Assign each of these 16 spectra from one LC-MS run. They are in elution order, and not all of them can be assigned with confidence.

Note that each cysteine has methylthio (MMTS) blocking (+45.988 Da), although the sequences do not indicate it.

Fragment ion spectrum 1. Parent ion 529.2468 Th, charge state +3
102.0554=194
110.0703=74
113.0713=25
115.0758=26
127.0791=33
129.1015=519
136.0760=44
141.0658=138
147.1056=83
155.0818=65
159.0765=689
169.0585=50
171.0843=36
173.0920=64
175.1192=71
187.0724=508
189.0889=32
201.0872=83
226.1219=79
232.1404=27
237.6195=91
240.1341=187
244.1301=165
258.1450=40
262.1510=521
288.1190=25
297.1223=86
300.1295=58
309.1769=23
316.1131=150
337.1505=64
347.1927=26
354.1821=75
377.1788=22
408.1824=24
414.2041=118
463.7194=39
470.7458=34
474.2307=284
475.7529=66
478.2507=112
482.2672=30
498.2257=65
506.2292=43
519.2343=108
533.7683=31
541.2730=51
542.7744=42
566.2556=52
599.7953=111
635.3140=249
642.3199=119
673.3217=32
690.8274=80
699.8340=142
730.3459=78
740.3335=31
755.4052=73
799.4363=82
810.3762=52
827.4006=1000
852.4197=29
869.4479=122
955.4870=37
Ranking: {"DAEANEKPGAQPDSR with an M+1 precursor": 0.99}
Theoretical neutral mass: 1583.7176 Da
Fragment assignments:
- 827.4006: y8
- 159.0765: a2
- 262.1510: y2
- 187.0724: b2
- 474.2307: y4
- 635.3140: y12(2+)
- 102.0554: E immonium
- 240.1341: int EK-H2O
- 316.1131: b3
- 699.8340: y13(2+)
- 414.2041: y8(2+)
- 478.2507: y9(2+)
- 599.7953: y11(2+)
- 237.6195: y4(2+)
- 201.0872: int AE
- 690.8274: y13-H2O(2+)
- 730.3459: y7
- 175.1192: y1
- 155.0818: int PG
- 173.0920: int AE-CO
- 810.3762: y8-NH3
- 566.2556: int PGAQPD
- 169.0585: b2-H2O
- 542.7744: y10(2+)
- 258.1450: int EK
- 955.4870: y9
- 673.3217: y6
- 533.7683: y10-H2O(2+)
- 288.1190: a3
- 377.1788: y3

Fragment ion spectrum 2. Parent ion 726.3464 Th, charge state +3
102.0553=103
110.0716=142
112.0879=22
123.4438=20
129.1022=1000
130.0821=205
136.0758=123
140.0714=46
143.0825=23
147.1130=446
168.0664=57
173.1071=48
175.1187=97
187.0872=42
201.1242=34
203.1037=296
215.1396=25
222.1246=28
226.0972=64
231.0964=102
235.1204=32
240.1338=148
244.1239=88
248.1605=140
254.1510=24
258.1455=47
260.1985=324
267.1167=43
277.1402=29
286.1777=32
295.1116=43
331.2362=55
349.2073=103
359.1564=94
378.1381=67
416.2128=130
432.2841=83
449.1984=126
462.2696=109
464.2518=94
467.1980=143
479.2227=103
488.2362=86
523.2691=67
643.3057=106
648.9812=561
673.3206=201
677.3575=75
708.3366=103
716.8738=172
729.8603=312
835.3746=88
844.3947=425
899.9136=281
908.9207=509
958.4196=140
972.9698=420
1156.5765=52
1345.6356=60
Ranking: {"TEKENDIGNEQREENELK with an M+2 precursor": 0.90}
Theoretical neutral mass: 2174.0087 Da
Fragment assignments:
- 129.1022: y1-H2O
- 648.9812: y16(3+)
- 908.9207: y15(2+)
- 147.1130: y1
- 844.3947: y14(2+)
- 972.9698: y16(2+)
- 260.1985: y2
- 729.8603: y12(2+)
- 203.1037: a2
- 899.9136: y15-H2O(2+)
- 673.3206: y11(2+)
- 240.1338: int EK-H2O
- 958.4196: b16(2+)
- 102.0553: E immonium
- 231.0964: b2
- 359.1564: b6(2+)
- 488.2362: b4
- 523.2691: y8(2+)
- 1345.6356: y11
- 258.1455: int EK
- 112.0879: R-NH3 immonium

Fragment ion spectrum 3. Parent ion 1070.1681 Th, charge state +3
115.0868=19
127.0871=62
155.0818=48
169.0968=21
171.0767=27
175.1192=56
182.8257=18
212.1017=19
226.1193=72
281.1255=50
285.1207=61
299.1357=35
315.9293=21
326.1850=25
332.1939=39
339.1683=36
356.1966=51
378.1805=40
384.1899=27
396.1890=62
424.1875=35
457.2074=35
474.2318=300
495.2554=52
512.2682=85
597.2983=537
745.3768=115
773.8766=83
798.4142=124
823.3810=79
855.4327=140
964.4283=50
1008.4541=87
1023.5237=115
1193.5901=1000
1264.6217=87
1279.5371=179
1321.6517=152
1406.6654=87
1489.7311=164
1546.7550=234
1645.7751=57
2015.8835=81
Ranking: {"GPSGPP(ox)GP(ox)DGNKGEP(ox)GNVGPAGAP(ox)GPAGPGGIP(ox)GER": 0.30}
Fragment assignments:
- 1193.5901: y13
- 597.2983: y13(2+)
- 474.2318: y4
- 1546.7550: y18
- 1279.5371: b14
- 1489.7311: y17
- 1321.6517: y15
- 855.4327: y9
- 798.4142: y8
- 1023.5237: y11
- 745.3768: y17(2+)
- 1264.6217: y14
- 1008.4541: b23(2+)
- 512.2682: y11(2+)
- 773.8766: y18(2+)
- 2015.8835: b23
- 226.1193: int GPA
- 396.1890: b5
- 127.0871: a2
- 285.1207: int P(ox)GN
- 175.1192: y1
- 495.2554: int PGGIP(ox)G
- 964.4283: b22-NH3(2+)
- 281.1255: b4-H2O
- 155.0818: b2
- 378.1805: b5-H2O
- 339.1683: int PSGP
- 457.2074: y4-NH3
- 299.1357: b4
- 171.0767: int P(ox)G
- 384.1899: int P(ox)GNV
- 169.0968: int PA
- 212.1017: int GPG

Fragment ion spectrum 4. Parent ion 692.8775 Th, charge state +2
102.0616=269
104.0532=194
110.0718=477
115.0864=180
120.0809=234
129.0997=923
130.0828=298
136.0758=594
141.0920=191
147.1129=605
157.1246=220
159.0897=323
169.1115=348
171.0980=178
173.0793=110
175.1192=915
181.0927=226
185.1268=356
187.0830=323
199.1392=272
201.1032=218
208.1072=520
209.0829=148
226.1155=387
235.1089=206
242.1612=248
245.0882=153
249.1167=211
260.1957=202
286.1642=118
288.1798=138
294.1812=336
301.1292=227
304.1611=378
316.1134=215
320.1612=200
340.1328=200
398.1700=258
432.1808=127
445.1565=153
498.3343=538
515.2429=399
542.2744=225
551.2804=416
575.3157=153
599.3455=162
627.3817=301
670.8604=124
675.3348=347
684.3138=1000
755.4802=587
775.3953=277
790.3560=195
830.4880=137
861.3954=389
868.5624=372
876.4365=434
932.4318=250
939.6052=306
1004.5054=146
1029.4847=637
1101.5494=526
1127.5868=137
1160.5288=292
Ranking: {"ADEEALKEPIIR with an M+1 precursor": 0.99}
Theoretical neutral mass: 1382.7405 Da
Fragment assignments:
- 175.1192: y1
- 755.4802: y6
- 498.3343: y4
- 868.5624: y7
- 939.6052: y8
- 627.3817: y5
- 316.1134: b3
- 599.3455: y10(2+)
- 445.1565: b4

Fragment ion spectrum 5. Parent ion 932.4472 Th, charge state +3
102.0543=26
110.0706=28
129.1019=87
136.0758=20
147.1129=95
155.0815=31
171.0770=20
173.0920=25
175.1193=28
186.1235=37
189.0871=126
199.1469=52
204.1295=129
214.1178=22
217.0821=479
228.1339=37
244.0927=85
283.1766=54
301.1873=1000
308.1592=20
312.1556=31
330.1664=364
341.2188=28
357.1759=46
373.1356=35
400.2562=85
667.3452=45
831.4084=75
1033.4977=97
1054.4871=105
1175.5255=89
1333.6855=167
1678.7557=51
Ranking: {"SELLNEETSEAEQPHAQEASNVVPGK with an M+2 precursor": 0.90}
Theoretical neutral mass: 2792.3101 Da
Fragment assignments:
- 301.1873: y3
- 217.0821: b2
- 330.1664: b3
- 1333.6855: y13
- 189.0871: a2
- 147.1129: y1
- 129.1019: y1-H2O
- 400.2562: y4
- 244.0927: int NE
- 831.4084: y16(2+)
- 283.1766: y3-H2O
- 357.1759: int LNE
- 667.3452: y13(2+)
- 228.1339: int LN
- 186.1235: y2-H2O
- 373.1356: int NEE
- 312.1556: b3-H2O
- 155.0815: int PG
- 110.0706: H immonium
- 341.2188: int LLN
- 102.0543: E immonium
- 214.1178: int NV

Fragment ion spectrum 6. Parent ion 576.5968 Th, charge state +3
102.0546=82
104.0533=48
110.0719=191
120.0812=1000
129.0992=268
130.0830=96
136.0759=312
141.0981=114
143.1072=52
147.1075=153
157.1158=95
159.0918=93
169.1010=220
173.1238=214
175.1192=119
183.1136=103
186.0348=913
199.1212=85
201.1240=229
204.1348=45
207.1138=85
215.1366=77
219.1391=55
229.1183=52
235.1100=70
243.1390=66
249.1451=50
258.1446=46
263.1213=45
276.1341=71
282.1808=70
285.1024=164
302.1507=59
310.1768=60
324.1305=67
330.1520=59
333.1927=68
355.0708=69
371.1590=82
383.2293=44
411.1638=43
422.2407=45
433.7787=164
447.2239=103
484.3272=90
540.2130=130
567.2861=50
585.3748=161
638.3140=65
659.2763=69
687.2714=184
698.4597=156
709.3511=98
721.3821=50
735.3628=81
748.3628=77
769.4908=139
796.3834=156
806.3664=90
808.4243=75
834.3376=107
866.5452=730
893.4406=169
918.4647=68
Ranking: {"ADHSEFFPSADTFQK with an M+1 precursor": 0.99}
Theoretical neutral mass: 1725.7635 Da
Fragment assignments:
- 120.0812: F immonium
- 110.0719: H immonium
- 687.2714: b6
- 893.4406: y8
- 796.3834: y7
- 540.2130: b5
- 834.3376: b7
- 447.2239: y8(2+)
- 709.3511: y6
- 371.1590: int PSAD
- 102.0546: E immonium
- 659.2763: a6
- 324.1305: b3
- 638.3140: y5
- 258.1446: y2-NH3
- 422.2407: y3
- 411.1638: b4

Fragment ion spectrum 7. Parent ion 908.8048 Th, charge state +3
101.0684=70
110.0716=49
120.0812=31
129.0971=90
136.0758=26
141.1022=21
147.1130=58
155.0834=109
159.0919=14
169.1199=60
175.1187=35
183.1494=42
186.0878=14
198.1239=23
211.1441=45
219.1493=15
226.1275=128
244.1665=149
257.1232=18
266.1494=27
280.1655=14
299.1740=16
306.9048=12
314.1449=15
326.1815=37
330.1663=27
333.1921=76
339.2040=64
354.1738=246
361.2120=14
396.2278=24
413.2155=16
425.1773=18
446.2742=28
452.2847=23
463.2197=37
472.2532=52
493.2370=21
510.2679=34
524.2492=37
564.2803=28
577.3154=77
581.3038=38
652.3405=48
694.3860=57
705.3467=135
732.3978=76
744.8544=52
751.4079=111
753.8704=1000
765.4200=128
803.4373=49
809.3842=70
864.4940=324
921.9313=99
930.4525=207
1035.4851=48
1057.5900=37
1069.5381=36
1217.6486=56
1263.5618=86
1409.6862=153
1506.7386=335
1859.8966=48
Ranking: {"IPIQGNAAVPGAQPPAGDEHAFLGGNPK with an M+1 precursor": 0.90}
Theoretical neutral mass: 2722.3827 Da
Fragment assignments:
- 753.8704: y15(2+)
- 1506.7386: y15
- 864.4940: b9
- 354.1738: int PGAQ
- 930.4525: y19(2+)
- 1409.6862: y14
- 244.1665: y2
- 705.3467: y14(2+)
- 765.4200: b8
- 921.9313: y19-NH3(2+)
- 732.3978: y7
- 809.3842: y16-NH3(2+)
- 339.2040: int PIQ
- 147.1130: y1
- 694.3860: b7
- 1217.6486: b13
- 744.8544: y15-H2O(2+)
- 472.2532: y5
- 110.0716: H immonium
- 803.4373: y8
- 1859.8966: y19
- 211.1441: b2
- 183.1494: a2
- 581.3038: int PIQGNA
- 1069.5381: y10
- 510.2679: int PIQGN
- 120.0812: F immonium
- 266.1494: int PPA
- 452.2847: b4
- 257.1232: int NAA
- 413.2155: int IQGN
- 314.1449: int GNAA
- 186.0878: int QG

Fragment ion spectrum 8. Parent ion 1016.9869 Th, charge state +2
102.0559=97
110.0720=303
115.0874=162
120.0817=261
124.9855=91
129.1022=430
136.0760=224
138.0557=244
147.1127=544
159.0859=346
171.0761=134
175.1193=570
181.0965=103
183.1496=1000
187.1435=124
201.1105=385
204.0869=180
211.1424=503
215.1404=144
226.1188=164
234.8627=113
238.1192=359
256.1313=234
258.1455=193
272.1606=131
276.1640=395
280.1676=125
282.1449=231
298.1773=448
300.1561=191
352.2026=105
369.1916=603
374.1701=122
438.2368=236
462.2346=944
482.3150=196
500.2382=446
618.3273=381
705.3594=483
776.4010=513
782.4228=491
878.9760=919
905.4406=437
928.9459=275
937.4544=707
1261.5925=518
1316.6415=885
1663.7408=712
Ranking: {"GTPLSSDLNNQEASGVWEK with an M+1 precursor": 0.99}
Theoretical neutral mass: 2030.9545 Da
Fragment assignments:
- 462.2346: y3
- 1663.7408: y15
- 937.4544: y17(2+)
- 147.1127: y1
- 1261.5925: y11
- 776.4010: y7
- 705.3594: y6
- 298.1773: int PLS
- 500.2382: int PLSSD
- 905.4406: y8
- 129.1022: y1-H2O
- 618.3273: y5
- 238.1192: b3-H2O
- 928.9459: y17-NH3(2+)
- 438.2368: b5-H2O
- 256.1313: b3
- 258.1455: y2-H2O
- 280.1676: int PLS-H2O
- 102.0559: E immonium

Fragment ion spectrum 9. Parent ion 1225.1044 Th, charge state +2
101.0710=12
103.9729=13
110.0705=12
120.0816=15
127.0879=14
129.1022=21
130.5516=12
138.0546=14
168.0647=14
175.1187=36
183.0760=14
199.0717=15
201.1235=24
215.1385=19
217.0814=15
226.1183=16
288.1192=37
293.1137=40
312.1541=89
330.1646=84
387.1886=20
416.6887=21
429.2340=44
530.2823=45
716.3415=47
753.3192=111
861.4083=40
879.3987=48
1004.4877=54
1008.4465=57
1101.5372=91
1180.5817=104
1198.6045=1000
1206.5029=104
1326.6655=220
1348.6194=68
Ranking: {"DTLVTGEYEIGAPPGSSSGPSANLK with an M+2 precursor": 0.90}
Theoretical neutral mass: 2446.1864 Da
Fragment assignments:
- 1198.6045: y13
- 1326.6655: y15
- 1180.5817: y13-H2O
- 1101.5372: y12
- 312.1541: b3-H2O
- 330.1646: b3
- 1008.4465: b9
- 1004.4877: y11
- 879.3987: b8
- 716.3415: b7
- 530.2823: b5
- 429.2340: b4
- 293.1137: int EY
- 861.4083: b8-H2O
- 288.1192: int TGE
- 201.1235: int VT
- 129.1022: y1-H2O
- 387.1886: int VTGE
- 215.1385: int TL
- 226.1183: int GAP
- 199.0717: b2-H2O
- 217.0814: b2

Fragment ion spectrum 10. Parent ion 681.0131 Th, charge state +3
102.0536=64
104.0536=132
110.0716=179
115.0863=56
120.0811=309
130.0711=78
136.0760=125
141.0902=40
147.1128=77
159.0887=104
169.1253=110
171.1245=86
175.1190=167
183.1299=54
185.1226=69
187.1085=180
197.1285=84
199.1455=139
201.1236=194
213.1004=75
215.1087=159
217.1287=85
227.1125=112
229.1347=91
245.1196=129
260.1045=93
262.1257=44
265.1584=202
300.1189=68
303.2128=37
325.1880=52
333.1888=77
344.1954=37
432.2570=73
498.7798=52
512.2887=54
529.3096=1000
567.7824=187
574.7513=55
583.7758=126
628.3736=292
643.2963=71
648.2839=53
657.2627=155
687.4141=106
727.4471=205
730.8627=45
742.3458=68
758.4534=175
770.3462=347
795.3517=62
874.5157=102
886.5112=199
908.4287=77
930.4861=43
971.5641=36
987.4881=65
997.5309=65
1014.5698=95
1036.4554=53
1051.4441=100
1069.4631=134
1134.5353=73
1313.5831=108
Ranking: {"FNEEHIPDSPFVVPVASR with an M+1 precursor": 0.99}
Theoretical neutral mass: 2039.0112 Da
Fragment assignments:
- 529.3096: y5
- 770.3462: b6
- 120.0811: F immonium
- 628.3736: y6
- 727.4471: y7
- 265.1584: y5(2+)
- 110.0716: H immonium
- 175.1190: y1
- 657.2627: b5
- 199.1455: int VV
- 1069.4631: b9
- 1313.5831: b11
- 874.5157: y8
- 1051.4441: b9-H2O
- 197.1285: int VP
- 333.1888: y3
- 432.2570: y4
- 300.1189: int PDS
- 102.0536: E immonium
- 574.7513: b10-H2O(2+)
- 648.2839: b11-H2O(2+)
- 344.1954: int PFV
- 971.5641: y9

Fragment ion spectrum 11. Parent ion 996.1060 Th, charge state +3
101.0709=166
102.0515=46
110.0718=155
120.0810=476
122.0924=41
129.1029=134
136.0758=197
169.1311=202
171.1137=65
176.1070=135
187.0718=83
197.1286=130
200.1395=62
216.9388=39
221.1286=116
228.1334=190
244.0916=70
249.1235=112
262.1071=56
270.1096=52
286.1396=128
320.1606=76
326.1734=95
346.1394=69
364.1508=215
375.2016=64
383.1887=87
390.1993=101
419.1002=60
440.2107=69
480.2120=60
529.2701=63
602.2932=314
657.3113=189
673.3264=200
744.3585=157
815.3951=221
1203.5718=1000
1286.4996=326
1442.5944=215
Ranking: {"FTDLGEEEEDDFGGLQPSGFAAGSASHSK with an M+1 precursor": 0.90}
Theoretical neutral mass: 2984.2948 Da
Fragment assignments:
- 1203.5718: y13
- 120.0810: F immonium
- 602.2932: y13(2+)
- 815.3951: y9
- 364.1508: b3
- 673.3264: y7
- 228.1334: int GGL
- 657.3113: y14-H2O(2+)
- 101.0709: Q immonium
- 744.3585: y8
- 110.0718: H immonium
- 129.1029: y1-H2O
- 286.1396: int DLG
- 221.1286: a2
- 249.1235: b2
- 187.0718: int GE
- 346.1394: b3-H2O
- 171.1137: int LG
- 375.2016: int FGGL
- 529.2701: y5

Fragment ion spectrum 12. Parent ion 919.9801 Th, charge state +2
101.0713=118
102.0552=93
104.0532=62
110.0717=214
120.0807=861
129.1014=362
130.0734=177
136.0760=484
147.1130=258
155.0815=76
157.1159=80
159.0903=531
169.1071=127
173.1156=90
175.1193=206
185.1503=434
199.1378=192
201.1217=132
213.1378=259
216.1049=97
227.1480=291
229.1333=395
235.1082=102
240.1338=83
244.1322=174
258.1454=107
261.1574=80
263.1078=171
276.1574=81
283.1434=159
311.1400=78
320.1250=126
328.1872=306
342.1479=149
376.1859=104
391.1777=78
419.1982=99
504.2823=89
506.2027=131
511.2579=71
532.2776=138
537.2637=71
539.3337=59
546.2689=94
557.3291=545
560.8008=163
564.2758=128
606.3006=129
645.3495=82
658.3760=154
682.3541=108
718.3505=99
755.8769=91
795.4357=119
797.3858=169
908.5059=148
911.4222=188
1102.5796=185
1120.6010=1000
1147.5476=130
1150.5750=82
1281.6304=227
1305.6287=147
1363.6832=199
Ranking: {"VLDFGWPDLHTPALEK with an M+1 precursor": 0.99}
Theoretical neutral mass: 1836.9410 Da
Fragment assignments:
- 1120.6010: y10
- 120.0807: F immonium
- 557.3291: y5
- 159.0903: W immonium
- 129.1014: y1-H2O
- 328.1872: b3
- 147.1130: y1
- 1281.6304: b11
- 110.0717: H immonium
- 1363.6832: y12
- 1102.5796: y10-H2O
- 797.3858: b7-H2O
- 560.8008: y10(2+)
- 658.3760: y6
- 532.2776: b5
- 506.2027: int DFGW
- 564.2758: int PDLHT
- 320.1250: int DFG
- 795.4357: y7
- 682.3541: y12(2+)
- 258.1454: y2-H2O
- 376.1859: int LDF
- 718.3505: b6
- 102.0552: E immonium
- 755.8769: y13(2+)
- 504.2823: a5
- 276.1574: y2
- 391.1777: int FGW

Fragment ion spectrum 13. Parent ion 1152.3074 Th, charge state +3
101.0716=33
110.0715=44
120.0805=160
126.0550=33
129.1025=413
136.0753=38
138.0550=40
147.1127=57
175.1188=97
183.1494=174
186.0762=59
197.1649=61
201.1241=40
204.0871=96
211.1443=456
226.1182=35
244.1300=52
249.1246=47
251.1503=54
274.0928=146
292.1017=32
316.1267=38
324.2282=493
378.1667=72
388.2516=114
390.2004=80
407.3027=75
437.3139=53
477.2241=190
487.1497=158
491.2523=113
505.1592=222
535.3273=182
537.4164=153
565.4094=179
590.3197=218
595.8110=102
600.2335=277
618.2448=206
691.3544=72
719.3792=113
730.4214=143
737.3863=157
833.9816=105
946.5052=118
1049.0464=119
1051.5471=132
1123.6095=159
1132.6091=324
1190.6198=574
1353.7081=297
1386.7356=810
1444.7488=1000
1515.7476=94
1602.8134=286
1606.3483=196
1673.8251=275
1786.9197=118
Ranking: {"KLPLLPSLTNQPHQVLASEPVPFTDLQQVSR with an M+2 precursor": 0.90}
Theoretical neutral mass: 3451.8827 Da
Fragment assignments:
- 1444.7488: y26(2+)
- 1386.7356: y12
- 1190.6198: y10
- 324.2282: int LPL
- 211.1443: int LP
- 1353.7081: b25-NH3(2+)
- 1602.8134: y14
- 1673.8251: y15
- 1606.3483: y29(2+)
- 565.4094: b5
- 183.1494: int LP-CO
- 120.0805: F immonium
- 1123.6095: b21-NH3(2+)
- 730.4214: y6
- 1786.9197: y16
- 946.5052: y8
- 833.9816: b15(2+)
- 595.8110: y10(2+)
- 175.1188: y1
- 437.3139: int LPLL
- 249.1246: int FT
- 110.0715: H immonium
- 201.1241: int SL
- 226.1182: int QP
- 101.0716: Q immonium

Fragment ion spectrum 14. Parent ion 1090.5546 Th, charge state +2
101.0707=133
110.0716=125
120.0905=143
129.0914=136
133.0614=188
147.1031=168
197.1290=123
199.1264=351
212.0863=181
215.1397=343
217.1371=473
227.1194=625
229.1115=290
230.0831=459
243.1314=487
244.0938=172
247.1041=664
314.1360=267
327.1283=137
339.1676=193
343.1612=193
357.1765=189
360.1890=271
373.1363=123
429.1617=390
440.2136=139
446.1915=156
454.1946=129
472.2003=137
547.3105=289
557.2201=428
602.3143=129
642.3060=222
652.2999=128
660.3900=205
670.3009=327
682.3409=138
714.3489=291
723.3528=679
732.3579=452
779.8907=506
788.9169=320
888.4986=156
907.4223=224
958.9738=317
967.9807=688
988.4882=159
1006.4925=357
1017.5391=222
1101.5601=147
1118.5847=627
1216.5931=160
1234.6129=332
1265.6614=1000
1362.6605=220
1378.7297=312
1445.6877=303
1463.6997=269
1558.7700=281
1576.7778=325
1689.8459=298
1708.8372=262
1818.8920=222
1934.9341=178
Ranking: {"MIPESDQIFTEVELGTLEK with an M+1 precursor": 0.90}
Theoretical neutral mass: 2178.0766 Da
Fragment assignments:
- 1265.6614: y11
- 967.9807: y17(2+)
- 1118.5847: y10
- 227.1194: b2-H2O
- 217.1371: a2
- 557.2201: int PESDQ
- 429.1617: int PESD
- 670.3009: int PESDQI
- 958.9738: y17-H2O(2+)
- 1378.7297: y12
- 547.3105: y5
- 1708.8372: y15
- 1017.5391: y9
- 660.3900: y6
- 357.1765: int DQI
- 1934.9341: y17
- 888.4986: y8
- 1101.5601: y10-NH3
- 101.0707: Q immonium

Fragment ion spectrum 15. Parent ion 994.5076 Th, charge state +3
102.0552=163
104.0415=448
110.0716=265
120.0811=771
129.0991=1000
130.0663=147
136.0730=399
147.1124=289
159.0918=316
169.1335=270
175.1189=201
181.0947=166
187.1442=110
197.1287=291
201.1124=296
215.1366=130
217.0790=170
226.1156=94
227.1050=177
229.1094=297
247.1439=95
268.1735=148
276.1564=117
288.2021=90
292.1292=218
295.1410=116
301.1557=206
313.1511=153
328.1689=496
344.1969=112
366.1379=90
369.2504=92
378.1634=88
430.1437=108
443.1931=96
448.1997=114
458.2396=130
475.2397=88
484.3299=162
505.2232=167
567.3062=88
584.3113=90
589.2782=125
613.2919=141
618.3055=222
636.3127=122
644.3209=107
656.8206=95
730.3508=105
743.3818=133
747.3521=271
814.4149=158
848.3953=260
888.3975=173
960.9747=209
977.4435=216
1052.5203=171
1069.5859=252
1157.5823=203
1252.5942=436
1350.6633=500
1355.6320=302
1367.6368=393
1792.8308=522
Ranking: {"MPVFNWVALKPSQIDGTVFTELNDEK with an M+3 precursor": 0.99}
Theoretical neutral mass: 2977.4895 Da
Fragment assignments:
- 120.0811: F immonium
- 1792.8308: y16
- 328.1689: b3
- 1252.5942: y11
- 1367.6368: y12
- 159.0918: W immonium
- 147.1124: y1
- 747.3521: y6
- 848.3953: y7
- 618.3055: y5
- 977.4435: y8-H2O
- 960.9747: y17(2+)
- 505.2232: y4
- 102.0552: E immonium
- 313.1511: int PSQ
- 130.0663: y2-NH3(2+)
- 743.3818: int PVFNWV
- 458.2396: int PVFN
- 589.2782: b5
- 276.1564: y2
- 295.1410: int PSQ-H2O
- 448.1997: int FNW
- 344.1969: int PVF
- 644.3209: int PVFNW
- 378.1634: int FTE
- 475.2397: b4

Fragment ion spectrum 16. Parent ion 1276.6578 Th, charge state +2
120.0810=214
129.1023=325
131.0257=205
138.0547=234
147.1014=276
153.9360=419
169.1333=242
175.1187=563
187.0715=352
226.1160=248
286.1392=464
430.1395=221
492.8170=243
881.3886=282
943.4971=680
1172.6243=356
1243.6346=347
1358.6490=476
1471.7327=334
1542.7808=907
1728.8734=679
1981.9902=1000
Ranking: {"DAVAN(deam)VGPVSVAIDATQPTFFLYR": 0.50, "DAVANVGPVSVAIDATQPTFFLYR with an M+1 precursor": 0.35}
Fragment assignments (top candidate):
- 1981.9902: y18
- 1542.7808: y13
- 943.4971: y7
- 1728.8734: y15
- 175.1187: y1
- 1358.6490: y11
- 286.1392: b3
- 1172.6243: y9
- 187.0715: b2
- 1243.6346: y10
- 1471.7327: y12
- 226.1160: int QP
- 120.0810: F immonium

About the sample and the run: The sample is from Gallus gallus. Conditions of this sample: strain: specific-pathogen-free White Leghorn; material: spleen; time: 4 days post-infection. Enzymatic digestion was performed using trypsin. The spectra were recorded on Q Exactive.